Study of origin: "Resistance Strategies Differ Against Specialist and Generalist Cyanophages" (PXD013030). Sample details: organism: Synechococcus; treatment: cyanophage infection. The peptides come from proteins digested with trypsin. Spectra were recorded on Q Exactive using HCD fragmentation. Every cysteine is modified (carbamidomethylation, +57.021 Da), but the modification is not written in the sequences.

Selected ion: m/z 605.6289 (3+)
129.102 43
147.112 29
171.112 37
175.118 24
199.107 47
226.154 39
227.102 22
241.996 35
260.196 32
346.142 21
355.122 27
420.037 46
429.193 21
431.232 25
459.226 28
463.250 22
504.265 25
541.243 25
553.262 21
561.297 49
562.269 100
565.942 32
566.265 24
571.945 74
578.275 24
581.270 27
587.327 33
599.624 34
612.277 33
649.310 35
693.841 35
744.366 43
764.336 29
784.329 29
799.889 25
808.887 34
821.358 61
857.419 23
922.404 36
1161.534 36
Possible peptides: no peptide assigned
Observed mass: 1813.865 Da